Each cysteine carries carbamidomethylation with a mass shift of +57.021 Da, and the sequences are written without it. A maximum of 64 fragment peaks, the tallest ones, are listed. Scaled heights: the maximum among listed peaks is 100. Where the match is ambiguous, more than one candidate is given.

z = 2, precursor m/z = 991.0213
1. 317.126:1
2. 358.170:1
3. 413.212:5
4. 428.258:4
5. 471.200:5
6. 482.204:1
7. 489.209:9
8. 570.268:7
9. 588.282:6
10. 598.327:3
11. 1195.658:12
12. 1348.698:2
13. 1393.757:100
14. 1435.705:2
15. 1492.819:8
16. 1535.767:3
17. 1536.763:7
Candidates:
* TAQGMVPTPMAQNIIGPVR: good, 90%
Mods: none; Theoretical neutral mass: 1980.0285 Da; Explained intensity: 94%; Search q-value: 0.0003; Source protein: Transcriptional regulator, LysR family (PP_2436, Q88K55); Residues: 56-74; Protein's organism: Pseudomonas putida; Neutral mass: 1980.028 Da; Residues whose order the peaks leave open: T1-G4, P7-T8, P9-I15, G16-R19
Fragment matches: y4 = 428.258, y11 = 1195.658, y11++ = 598.327, y13 = 1393.757, y14 = 1492.819, b4 = 358.170, b5 = 489.209, b6 = 588.282, b5-H2O = 471.200, b6-H2O = 570.268, b15-H2O = 1535.767, b15-NH3 = 1536.763, internal QGM = 317.126

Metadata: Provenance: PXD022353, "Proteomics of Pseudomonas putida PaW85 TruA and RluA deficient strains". Origin (species): Pseudomonas putida KT2440. Recorded for this sample: strain: PaW85 (KT2440 isogenic); material: whole cells; genotype: truA deletion; medium: M9 glucose + casamino acids; time: mid-log phase. Protease used: trypsin. Mass spectrometer: LTQ Orbitrap XL.